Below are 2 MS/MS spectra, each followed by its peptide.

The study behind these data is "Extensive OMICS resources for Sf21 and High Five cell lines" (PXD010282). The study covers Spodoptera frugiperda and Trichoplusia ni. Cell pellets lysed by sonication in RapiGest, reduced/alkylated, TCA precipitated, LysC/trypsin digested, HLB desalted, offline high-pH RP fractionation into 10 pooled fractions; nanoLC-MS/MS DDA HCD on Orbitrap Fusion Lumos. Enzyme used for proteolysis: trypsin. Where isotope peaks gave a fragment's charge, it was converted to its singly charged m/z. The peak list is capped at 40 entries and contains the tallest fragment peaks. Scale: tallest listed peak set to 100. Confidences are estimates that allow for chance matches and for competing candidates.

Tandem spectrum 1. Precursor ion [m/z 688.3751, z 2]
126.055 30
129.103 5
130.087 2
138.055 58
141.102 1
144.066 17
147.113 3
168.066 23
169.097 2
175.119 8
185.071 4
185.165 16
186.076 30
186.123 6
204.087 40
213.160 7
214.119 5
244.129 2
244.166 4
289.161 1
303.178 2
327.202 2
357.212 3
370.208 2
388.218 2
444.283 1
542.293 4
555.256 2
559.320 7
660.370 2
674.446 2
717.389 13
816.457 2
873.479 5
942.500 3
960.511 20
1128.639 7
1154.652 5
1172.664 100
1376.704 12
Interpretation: IVSGVGTPSTVR, carrying O-linked sugar of composition HexNAc1 (+203.079 Da) at an undetermined site
Posterior probability: 90%
Annotated peaks: y1 (175.119), y5 (559.320), y6 (660.370), y7 (717.389), y8 (816.457), y9 (873.479), y10 (960.511), b2 (213.160), b4 (357.212), y5-NH3 (542.293), y10-H2O (942.500), a2 (185.165), oxonium HexNAc fragment (138.055), oxonium HexNAc fragment (144.066), oxonium HexNAc-2H2O (168.066), oxonium HexNAc-H2O (186.076), oxonium HexNAc (204.087), Y0 (1172.664), int GVG (214.119), int VSG (244.129)

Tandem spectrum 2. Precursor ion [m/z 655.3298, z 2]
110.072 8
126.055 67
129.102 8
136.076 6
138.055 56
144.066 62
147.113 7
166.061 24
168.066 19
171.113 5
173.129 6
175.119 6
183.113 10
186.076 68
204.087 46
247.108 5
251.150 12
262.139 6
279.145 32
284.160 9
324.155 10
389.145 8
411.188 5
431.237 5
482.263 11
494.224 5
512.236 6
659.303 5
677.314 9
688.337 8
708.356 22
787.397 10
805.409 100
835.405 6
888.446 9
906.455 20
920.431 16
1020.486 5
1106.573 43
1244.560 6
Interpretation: VTTPPESTFK with O-linked sugar of composition HexNAc1 (+203.079 Da) (unlocalised)
Posterior probability: 90%
Annotated peaks: y1 (147.113), y4 (482.263), y6 (708.356), y7 (805.409), y8 (906.455), y1-H2O (129.102), y7-H2O (787.397), y8-H2O (888.446), b2-H2O (183.113), b3-H2O (284.160), a2 (173.129), oxonium HexNAc fragment (138.055), oxonium HexNAc fragment (144.066), oxonium HexNAc-2H2O (168.066), oxonium HexNAc-H2O (186.076), oxonium HexNAc (204.087), Y0 (1106.573), int PPE (324.155), int PPES (411.188), int PPEST (512.236), int PPESTF (659.303)